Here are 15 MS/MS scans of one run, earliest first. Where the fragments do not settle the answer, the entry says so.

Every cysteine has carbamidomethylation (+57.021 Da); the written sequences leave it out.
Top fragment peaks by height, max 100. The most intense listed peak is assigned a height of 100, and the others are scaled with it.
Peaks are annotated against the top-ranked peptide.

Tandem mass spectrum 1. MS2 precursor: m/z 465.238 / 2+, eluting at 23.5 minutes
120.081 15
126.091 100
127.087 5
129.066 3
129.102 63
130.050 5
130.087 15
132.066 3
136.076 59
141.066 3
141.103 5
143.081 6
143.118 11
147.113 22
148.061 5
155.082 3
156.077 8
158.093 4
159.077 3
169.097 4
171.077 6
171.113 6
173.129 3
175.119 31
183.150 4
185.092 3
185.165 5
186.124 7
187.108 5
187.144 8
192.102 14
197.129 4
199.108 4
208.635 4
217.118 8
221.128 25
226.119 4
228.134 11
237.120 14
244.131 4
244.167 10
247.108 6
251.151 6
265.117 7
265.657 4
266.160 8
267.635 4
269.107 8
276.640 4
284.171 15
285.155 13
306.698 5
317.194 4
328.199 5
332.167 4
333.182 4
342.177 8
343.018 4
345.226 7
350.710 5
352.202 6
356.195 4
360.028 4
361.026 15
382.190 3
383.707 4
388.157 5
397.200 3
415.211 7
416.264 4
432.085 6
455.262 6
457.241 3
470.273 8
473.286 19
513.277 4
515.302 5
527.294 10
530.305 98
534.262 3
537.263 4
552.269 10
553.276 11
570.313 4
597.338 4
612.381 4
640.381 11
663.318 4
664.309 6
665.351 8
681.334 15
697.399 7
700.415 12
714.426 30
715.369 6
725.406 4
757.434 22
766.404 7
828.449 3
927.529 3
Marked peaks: 129.102: y1-H2O, 136.076: immonium Y, 147.113: y1, 284.171: y2, 130.087: y1-NH3, 237.120: a2, 552.269: y4, 665.351: y5, 266.160: y2-H2O, 415.211: y3, 766.404: y6, 265.117: b2, 247.108: b2-H2O, 276.640: y4++, 333.182: y5++, 383.707: y6++, 534.262: y4-H2O, 397.200: y3-H2O
Candidates:
- YTIHMHK (0.95)
PTMs: none
Formula: C42H64N12O10S
Backbone bonds with an ion: 6 of 6
Specificity: one end was not made by the enzyme

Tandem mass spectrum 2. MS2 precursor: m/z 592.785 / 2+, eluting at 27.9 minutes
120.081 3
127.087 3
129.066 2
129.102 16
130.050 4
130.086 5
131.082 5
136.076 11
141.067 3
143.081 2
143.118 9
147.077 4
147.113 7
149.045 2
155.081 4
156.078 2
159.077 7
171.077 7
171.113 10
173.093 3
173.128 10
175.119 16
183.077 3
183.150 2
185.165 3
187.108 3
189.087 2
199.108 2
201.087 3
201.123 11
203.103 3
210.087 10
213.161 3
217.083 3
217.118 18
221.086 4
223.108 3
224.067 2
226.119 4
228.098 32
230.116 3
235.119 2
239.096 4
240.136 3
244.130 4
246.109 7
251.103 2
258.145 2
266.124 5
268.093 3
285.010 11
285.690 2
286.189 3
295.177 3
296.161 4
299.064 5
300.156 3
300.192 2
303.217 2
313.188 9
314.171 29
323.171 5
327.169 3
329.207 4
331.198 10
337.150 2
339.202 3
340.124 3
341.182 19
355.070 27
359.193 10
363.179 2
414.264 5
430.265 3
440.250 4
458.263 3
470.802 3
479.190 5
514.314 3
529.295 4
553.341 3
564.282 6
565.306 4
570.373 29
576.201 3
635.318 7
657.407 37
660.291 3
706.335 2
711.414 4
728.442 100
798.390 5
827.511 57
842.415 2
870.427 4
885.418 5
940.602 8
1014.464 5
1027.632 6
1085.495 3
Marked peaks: 129.102: y1-H2O, 136.076: immonium Y, 171.113: b2, 143.118: a2, 147.113: y1, 635.318: y7, 564.282: y6, 1014.464: y10, 130.086: y1-NH3, 885.418: y9, 1085.495: y11, 300.156: b3
Candidates:
- VAQ[+0.9840]SYAGTGAMK (0.90)
PTMs: deamidation on Q3
Formula: C50H81N13O18S
Backbone bonds with an ion: 6 of 11

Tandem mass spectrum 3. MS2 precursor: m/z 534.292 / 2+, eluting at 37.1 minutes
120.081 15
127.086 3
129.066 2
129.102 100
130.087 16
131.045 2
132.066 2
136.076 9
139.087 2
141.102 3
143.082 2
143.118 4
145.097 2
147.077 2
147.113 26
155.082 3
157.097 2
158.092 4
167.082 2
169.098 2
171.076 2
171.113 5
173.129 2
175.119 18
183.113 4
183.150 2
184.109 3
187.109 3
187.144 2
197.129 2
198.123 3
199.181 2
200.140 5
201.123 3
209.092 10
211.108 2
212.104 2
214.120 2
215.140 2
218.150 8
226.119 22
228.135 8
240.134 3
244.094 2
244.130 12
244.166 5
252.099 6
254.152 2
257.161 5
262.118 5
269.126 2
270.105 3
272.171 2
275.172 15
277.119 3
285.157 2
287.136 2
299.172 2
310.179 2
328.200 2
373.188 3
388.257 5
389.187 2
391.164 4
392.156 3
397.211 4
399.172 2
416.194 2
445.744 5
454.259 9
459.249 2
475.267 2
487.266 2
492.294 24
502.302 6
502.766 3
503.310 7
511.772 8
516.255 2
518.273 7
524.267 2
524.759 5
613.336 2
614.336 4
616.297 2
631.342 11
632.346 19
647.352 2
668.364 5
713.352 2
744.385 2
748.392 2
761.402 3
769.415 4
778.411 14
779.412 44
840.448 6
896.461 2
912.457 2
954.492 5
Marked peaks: 129.102: y1-H2O, 147.113: y1, 130.087: y1-NH3, 136.076: immonium Y, 228.135: b2, 840.448: y8, 954.492: y9, 200.140: a2, 668.364: y6, 769.415: y7, 397.211: y3, 211.108: b2-NH3, 310.179: y2, 299.172: b3
Candidates:
- INATGTLSYK (0.99)
PTMs: none
Formula: C47H78N12O16
Backbone bonds with an ion: 7 of 9
Specificity: one end was not made by the enzyme

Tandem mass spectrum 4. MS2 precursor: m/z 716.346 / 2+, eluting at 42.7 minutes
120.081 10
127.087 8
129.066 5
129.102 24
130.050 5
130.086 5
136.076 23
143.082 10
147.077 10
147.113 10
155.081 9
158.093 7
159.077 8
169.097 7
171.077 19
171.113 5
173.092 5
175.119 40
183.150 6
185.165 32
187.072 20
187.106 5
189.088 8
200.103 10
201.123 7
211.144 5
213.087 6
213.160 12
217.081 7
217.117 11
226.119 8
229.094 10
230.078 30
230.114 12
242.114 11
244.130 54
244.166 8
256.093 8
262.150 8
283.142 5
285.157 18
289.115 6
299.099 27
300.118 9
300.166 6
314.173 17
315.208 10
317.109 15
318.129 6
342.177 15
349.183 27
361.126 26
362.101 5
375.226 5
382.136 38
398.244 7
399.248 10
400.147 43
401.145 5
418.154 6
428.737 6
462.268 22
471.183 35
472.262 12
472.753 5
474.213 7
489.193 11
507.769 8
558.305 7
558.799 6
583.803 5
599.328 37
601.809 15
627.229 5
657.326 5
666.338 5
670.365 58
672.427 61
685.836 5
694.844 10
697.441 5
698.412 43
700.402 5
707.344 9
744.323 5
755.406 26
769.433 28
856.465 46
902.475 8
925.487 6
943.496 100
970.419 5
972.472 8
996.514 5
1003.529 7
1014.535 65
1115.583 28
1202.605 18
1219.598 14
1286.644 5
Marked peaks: 943.496: y9, 1014.535: y10, 670.365: y6, 856.465: y8, 400.147: b4-H2O, 175.119: y1, 599.328: y5, 471.183: b5-H2O, 230.078: b2, 769.433: y7, 1115.583: y11, 299.099: b3-H2O, 349.183: y3, 462.268: y4, 171.077: int. ST-H2O, 1202.605: y12, 601.809: y12++, 317.109: b3, 489.193: b5, 300.118: int. EST-H2O, 707.344: prec-H2O++, 155.081: int. TA-H2O, 262.150: y2, 159.077: int. AS, 189.088: int. ST, 507.769: y10++, 217.081: int. ES, 158.093: y1-NH3, 169.097: int. SV-H2O, 201.123: int. LS, 418.154: b4, 925.487: y9-H2O, 289.115: a3, 318.129: int. EST, 428.737: y8++, 187.106: int. SV, 970.419: b10, 657.326: y13-H2O++, 171.113: int. VA, 666.338: y13++, 173.092: int. TA, 996.514: y10-H2O, 744.323: b8-H2O
Candidates:
- [+43.0058]-GESTASSVAHLSSR (0.90)
PTMs: carbamylation on the N-terminus
Formula: C56H94N20O24
Backbone bonds with an ion: 13 of 13

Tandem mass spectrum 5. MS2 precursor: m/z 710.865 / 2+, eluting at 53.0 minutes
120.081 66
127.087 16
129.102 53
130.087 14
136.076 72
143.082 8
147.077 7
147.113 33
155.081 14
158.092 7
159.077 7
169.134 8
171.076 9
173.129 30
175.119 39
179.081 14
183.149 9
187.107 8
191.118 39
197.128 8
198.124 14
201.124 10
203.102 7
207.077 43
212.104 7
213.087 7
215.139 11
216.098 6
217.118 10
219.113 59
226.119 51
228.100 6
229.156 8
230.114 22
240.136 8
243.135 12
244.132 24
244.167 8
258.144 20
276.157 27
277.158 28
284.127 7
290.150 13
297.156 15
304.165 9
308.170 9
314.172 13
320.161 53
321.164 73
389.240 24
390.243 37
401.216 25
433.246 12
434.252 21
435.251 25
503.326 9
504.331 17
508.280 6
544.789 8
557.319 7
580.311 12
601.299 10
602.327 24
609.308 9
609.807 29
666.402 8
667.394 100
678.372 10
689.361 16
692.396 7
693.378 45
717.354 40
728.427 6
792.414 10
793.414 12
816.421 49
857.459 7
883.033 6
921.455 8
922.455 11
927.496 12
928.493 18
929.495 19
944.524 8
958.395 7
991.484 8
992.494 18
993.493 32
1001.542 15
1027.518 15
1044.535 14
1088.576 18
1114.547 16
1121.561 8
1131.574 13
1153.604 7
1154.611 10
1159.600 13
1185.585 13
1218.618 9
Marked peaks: none
Candidates: none found

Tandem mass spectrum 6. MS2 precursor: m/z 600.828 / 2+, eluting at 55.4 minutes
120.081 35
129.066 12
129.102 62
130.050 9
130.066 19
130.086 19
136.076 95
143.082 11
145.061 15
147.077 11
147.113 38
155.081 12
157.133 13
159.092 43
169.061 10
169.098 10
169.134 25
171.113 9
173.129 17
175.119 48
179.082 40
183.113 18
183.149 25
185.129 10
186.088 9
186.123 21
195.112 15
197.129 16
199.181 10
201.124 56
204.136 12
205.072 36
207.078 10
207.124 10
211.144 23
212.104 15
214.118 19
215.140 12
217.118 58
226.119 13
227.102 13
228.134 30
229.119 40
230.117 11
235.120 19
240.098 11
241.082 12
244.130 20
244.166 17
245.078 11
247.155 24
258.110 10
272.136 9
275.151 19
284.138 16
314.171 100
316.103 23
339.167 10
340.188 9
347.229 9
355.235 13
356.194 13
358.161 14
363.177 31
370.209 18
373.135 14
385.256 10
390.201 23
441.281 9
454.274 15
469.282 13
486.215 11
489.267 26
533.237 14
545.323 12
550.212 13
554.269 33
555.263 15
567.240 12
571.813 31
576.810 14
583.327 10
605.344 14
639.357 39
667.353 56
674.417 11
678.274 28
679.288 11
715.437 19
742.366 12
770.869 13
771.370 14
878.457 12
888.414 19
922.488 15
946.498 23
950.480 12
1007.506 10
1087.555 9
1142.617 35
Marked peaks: 129.102: y1-H2O, 201.124: a2, 229.119: b2, 147.113: y1, 489.267: y5, 390.201: y4, 186.123: y2-H2O, 130.086: y1-NH3, 715.437: y7, 358.161: b3, 204.136: y2, 486.215: b4, 1087.555: y10
Candidates:
- LDEQIIVDAGK (0.90)
PTMs: none
Formula: C52H89N13O19
Backbone bonds with an ion: 8 of 10

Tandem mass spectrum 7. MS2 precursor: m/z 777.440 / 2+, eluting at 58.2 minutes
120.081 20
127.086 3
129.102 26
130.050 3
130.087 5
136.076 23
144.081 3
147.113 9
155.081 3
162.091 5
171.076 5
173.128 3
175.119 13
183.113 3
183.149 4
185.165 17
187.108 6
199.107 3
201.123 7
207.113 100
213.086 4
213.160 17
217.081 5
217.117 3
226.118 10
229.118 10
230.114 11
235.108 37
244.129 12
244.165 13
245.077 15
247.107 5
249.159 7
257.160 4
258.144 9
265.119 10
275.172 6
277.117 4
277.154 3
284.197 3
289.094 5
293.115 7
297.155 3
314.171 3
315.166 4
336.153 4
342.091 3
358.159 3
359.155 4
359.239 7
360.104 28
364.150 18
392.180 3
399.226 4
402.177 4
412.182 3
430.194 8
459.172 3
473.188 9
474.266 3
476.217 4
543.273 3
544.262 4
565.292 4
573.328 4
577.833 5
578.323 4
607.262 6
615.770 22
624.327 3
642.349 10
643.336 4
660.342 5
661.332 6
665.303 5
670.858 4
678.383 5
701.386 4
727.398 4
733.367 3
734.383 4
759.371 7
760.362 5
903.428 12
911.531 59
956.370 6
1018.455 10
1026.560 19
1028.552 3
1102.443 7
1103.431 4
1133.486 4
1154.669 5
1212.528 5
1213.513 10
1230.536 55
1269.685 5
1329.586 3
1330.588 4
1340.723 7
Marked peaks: 911.531: y8, 1026.560: y9, 213.160: b2, 185.165: a2, 175.119: y1, 642.349: b6, 430.194: int. ADKD, 359.239: y3, 1340.723: y12, 1154.669: y10, 1269.685: y11, 577.833: y10++, 399.226: b4, 670.858: y12++, 701.386: y6, 573.328: y5, 359.155: int. DKD, 727.398: y13++, 315.166: int. ADK, 624.327: b6-H2O, 284.197: b3, 474.266: y4
Candidates:
- VLADKDPLQVDAIR via the M+1 peak (0.99)
PTMs: none
Formula: C68H117N19O22
Backbone bonds with an ion: 11 of 13

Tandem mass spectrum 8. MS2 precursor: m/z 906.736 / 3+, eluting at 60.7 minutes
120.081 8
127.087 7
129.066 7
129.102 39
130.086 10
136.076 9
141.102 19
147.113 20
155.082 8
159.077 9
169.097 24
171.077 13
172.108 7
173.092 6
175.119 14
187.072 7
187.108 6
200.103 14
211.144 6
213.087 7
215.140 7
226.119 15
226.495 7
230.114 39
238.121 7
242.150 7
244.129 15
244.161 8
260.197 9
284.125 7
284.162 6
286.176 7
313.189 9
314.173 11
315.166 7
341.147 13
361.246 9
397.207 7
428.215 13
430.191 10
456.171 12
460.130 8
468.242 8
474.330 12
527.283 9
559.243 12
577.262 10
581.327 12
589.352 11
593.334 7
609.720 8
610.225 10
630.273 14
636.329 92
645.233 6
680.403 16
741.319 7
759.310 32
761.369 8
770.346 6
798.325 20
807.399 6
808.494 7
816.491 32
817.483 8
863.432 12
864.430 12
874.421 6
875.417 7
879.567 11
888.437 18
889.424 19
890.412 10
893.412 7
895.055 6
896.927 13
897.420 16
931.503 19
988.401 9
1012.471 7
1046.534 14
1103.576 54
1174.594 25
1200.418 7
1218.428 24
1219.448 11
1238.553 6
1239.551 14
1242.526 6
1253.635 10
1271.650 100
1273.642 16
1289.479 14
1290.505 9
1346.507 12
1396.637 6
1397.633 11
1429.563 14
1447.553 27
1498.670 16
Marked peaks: 129.102: y1-H2O, 816.491: y8, 1218.428: b13, 147.113: y1, 931.503: y9, 1289.479: b14, 474.330: y4, 589.352: y5, 130.086: y1-NH3, 361.246: y3, 260.197: y2, 1200.418: b13-H2O, 286.176: y5-H2O++, 645.233: b6, 173.092: a2
Candidates:
- AEDEAEGGADDSAAAAPAGEDGGLDLTLK via the M+2 peak (0.90)
PTMs: none
Formula: C110H174N30O50
Backbone bonds with an ion: 10 of 28

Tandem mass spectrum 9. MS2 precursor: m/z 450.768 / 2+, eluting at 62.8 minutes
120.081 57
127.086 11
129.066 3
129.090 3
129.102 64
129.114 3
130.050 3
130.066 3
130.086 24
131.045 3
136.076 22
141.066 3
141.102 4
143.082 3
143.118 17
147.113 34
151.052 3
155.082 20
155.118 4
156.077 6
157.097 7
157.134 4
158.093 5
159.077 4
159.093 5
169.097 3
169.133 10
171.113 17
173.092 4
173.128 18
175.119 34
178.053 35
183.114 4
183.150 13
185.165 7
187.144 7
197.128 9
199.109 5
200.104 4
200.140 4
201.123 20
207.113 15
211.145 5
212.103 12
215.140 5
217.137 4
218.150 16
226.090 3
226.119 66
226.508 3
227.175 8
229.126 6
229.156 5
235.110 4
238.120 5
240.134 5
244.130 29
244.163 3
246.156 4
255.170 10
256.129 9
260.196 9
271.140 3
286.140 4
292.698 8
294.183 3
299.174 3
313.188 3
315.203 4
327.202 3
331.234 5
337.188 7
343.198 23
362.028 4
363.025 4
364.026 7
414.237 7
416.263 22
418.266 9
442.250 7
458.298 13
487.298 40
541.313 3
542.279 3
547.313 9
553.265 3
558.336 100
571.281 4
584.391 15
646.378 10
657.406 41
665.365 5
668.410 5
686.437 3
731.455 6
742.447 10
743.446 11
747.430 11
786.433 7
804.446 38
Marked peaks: 558.336: y6, 226.119: b2-H2O, 657.406: y7, 487.298: y5, 175.119: y1, 244.130: b2, 343.198: b3, 416.263: y4, 442.250: prec-NH3++, 414.237: b4, 158.093: y1-NH3, 315.203: a3, 246.156: y2, 200.104: int. AAG, 313.188: int. AAGL, 541.313: y6-NH3, 129.114: immonium R, 131.045: b1, 299.174: int. VAAG
Candidates:
- [+43.0058]-SLVAAGLAR (0.90)
PTMs: carbamylation on the N-terminus
Formula: C38H69N13O12
Backbone bonds with an ion: 7 of 8

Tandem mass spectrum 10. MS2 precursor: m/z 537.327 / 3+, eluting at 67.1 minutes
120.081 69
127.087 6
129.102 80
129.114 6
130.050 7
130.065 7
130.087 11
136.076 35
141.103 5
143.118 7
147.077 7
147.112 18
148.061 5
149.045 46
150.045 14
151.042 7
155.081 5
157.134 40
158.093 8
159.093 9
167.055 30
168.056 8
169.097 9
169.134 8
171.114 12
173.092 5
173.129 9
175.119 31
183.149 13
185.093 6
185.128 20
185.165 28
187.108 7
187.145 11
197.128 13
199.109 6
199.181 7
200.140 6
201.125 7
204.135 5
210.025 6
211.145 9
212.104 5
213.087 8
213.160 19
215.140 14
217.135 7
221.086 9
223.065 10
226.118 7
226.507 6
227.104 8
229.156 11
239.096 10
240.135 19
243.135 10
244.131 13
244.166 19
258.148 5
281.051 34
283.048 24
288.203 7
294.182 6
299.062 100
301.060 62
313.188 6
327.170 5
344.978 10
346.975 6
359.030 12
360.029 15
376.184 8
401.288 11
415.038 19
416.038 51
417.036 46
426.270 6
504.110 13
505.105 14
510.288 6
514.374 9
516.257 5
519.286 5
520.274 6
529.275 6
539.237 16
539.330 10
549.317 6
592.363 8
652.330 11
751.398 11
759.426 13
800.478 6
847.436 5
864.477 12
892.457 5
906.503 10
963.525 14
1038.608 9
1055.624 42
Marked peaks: 1055.624: y10, 157.134: a2, 175.119: y1, 185.128: b2, 864.477: b9-NH3, 401.288: y3, 514.374: y4, 158.093: y1-NH3, 592.363: y11++, 288.203: y2, 129.114: immonium R
Candidates:
- LALEKPTGANTLLLR (0.85)
PTMs: none
Formula: C72H128N20O21
Backbone bonds with an ion: 7 of 14
Specificity: one end was not made by the enzyme

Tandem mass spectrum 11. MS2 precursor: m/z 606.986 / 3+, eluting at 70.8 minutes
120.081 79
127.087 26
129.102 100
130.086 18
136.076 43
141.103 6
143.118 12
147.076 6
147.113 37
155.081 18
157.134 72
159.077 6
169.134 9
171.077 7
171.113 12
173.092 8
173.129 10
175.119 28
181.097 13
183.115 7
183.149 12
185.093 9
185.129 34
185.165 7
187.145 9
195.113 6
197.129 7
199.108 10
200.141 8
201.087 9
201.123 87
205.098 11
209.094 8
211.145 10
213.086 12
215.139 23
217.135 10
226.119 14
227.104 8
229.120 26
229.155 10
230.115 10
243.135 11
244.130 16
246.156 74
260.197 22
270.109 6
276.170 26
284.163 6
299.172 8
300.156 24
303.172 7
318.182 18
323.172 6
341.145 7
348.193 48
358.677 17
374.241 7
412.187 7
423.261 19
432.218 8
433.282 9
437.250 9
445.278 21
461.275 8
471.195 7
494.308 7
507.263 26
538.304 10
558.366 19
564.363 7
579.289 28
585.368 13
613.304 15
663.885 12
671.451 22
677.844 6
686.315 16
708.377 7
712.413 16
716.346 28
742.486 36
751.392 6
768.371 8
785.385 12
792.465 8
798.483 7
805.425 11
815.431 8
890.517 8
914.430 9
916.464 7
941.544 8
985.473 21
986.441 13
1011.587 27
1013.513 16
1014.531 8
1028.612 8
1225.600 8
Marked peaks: 120.081: immonium F, 246.156: y2, 716.346: y6, 175.119: y1, 579.289: y5, 507.263: y9++, 318.182: b3, 358.677: y6++, 1013.513: y9, 613.304: y11++, 181.097: y3++, 805.425: b7, 205.098: b2, 432.218: y4, 1225.600: y11, 916.464: y8
Candidates:
- FGIFKPDPTVHFADAR via the M+1 peak (0.99)
PTMs: none
Formula: C86H124N22O22
Backbone bonds with an ion: 11 of 15

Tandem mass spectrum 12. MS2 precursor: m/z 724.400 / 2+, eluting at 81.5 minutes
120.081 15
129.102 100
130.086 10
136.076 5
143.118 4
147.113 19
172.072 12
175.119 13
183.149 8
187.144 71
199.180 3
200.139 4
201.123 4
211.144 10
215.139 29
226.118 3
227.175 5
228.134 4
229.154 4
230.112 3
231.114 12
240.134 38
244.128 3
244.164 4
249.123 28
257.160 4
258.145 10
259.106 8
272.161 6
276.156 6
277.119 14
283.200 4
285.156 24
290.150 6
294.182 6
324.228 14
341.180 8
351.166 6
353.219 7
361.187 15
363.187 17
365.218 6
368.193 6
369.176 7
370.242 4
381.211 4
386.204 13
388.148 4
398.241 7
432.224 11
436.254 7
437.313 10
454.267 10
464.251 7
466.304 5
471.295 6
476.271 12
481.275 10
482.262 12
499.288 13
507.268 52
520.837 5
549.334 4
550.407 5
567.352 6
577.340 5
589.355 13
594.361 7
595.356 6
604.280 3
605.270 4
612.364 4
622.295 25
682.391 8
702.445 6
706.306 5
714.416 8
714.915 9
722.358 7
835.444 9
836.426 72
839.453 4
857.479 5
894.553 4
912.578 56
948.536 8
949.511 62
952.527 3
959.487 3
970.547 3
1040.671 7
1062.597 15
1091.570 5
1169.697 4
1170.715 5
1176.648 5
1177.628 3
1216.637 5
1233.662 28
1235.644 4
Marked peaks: 836.426: y7, 187.144: a2, 949.511: y8, 507.268: y4, 215.139: b2, 1233.662: y11, 622.295: y5, 285.156: int. LGN, 1062.597: y9, 120.081: immonium F, 499.288: b5, 386.204: b4, 175.119: y1, 482.262: b5-NH3, 172.072: int. GN, 481.275: b5-H2O, 594.361: b6-H2O, 369.176: b4-NH3, 398.241: int. LGNL, 272.161: b3, 368.193: b4-H2O, 471.295: a5, 1176.648: y10, 227.175: int. LL, 1216.637: y11-NH3, 200.139: int. NL-CO, 244.164: a3, 605.270: y5-NH3, 228.134: int. NL, 199.180: int. LL-CO
Candidates:
- TLGNLLITN[+0.9840]GQFR (0.99)
PTMs: deamidation on N9
Formula: C64H106N18O20
Backbone bonds with an ion: 8 of 12

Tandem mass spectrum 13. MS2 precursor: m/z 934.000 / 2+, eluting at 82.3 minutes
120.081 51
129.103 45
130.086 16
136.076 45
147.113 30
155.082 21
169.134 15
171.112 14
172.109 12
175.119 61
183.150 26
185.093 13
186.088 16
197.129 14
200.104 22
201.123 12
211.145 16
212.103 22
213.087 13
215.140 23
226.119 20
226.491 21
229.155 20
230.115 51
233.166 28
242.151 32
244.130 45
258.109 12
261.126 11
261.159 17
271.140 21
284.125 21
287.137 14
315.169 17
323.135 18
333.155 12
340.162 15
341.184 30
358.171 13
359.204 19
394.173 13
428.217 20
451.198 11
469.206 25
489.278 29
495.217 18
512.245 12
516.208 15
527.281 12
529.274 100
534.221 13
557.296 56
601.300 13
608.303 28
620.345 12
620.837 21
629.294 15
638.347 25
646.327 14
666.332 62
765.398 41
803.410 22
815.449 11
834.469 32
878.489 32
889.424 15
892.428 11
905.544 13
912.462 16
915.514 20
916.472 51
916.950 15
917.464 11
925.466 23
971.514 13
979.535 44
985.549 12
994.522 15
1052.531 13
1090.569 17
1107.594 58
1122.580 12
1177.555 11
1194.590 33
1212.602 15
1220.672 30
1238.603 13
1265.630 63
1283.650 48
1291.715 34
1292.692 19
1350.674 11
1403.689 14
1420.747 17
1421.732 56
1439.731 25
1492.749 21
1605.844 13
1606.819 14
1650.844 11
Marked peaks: 529.274: y4, 666.332: y5, 175.119: y1, 1107.594: y9, 120.081: immonium F, 979.535: y8, 765.398: y6, 1291.715: y11, 878.489: y7, 1220.672: y10, 233.166: a2, 803.410: y14++, 1420.747: y12, 261.159: b2, 1090.569: y9-NH3, 629.294: b6-NH3, 287.137: y2-NH3, 646.327: b6, 1605.844: y14, 333.155: int. FGQ, 512.245: y4-NH3
Candidates:
- LFGQEALQTIVHPQER via the M+1 peak (0.99)
PTMs: none
Formula: C83H132N24O25
Backbone bonds with an ion: 11 of 15

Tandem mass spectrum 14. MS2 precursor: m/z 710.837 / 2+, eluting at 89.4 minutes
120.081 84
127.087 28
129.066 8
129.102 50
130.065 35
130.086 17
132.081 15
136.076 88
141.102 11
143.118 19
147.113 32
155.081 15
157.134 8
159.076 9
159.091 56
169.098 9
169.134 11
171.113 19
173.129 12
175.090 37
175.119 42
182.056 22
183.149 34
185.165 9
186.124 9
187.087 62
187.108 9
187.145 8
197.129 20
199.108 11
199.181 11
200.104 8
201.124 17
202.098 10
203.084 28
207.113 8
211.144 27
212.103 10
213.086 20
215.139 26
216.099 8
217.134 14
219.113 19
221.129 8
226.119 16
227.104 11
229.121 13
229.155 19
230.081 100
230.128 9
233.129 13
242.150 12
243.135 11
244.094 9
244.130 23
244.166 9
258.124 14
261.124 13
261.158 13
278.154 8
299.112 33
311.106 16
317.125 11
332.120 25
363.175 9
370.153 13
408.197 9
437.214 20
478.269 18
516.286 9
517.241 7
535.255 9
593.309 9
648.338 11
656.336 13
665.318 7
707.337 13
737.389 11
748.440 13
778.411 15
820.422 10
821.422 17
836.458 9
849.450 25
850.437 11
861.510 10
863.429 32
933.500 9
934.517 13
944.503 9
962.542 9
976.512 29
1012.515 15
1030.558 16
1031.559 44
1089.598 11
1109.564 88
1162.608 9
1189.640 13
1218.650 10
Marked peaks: 136.076: immonium Y, 1109.564: y9, 120.081: immonium F, 175.119: y1, 849.450: y7, 437.214: y3, 311.106: b2, 778.411: y6, 1012.515: y8
Candidates:
- YM[+15.9949]PYALLDFDR via the M+1 peak (0.95)
PTMs: oxidation on M2
Formula: C66H94N14O19S
Backbone bonds with an ion: 6 of 10

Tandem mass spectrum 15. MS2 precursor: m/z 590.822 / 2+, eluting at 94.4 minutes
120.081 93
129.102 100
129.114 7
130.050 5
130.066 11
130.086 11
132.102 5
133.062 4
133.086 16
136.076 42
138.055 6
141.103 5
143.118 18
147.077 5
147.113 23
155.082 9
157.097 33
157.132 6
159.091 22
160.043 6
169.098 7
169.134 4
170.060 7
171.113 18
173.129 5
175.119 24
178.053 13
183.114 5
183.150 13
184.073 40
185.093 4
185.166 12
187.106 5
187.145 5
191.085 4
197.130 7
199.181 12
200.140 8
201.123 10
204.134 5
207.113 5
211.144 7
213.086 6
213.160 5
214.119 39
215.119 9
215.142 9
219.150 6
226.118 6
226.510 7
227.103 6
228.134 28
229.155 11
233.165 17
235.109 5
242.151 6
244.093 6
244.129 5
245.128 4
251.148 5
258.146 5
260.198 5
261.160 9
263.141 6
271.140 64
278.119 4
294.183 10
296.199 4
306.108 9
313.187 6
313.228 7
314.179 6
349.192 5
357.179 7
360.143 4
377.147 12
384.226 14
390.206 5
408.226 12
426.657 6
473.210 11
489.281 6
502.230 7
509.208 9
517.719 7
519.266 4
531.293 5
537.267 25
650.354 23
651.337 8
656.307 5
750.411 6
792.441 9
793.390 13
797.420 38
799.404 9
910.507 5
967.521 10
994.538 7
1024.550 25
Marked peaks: 129.102: a1, 120.081: immonium F, 271.140: b3, 214.119: b2, 797.420: y6, 157.097: b1, 228.134: int. GGL, 1024.550: y9, 537.267: y4, 650.354: y5, 147.113: y1, 143.118: int. GL-CO, 171.113: int. GL, 233.165: int. LF-CO, 384.226: b4, 408.226: y3, 130.086: y1-NH3, 967.521: y8, 294.183: y2, 261.160: int. LF, 357.179: int. LEN, 244.093: int. EN, 910.507: y7, 531.293: b5, 390.206: y6-H2O++, 519.266: y4-H2O
Candidates:
- [+43.0058]-LGGLFLENFK (0.90)
PTMs: carbamylation on the N-terminus
Formula: C56H85N13O15
Backbone bonds with an ion: 9 of 9

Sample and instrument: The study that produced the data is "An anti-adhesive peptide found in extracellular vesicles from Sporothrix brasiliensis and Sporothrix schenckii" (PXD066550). Sampled organism(s): Sporothrix sp. Extracellular vesicles were isolated from two sporotrichosis agents, Sporothrix brasiliensis and Sporothrix schenckii, grown on solid medium, and their protein cargo was characterised by label-free proteomics to find shared and species-specific components. Three biological replicates per species were run, mostly in technical duplicate. The digestion used trypsin. Tandem mass spectra were obtained on Orbitrap Exploris 480 by means of HCD fragmentation.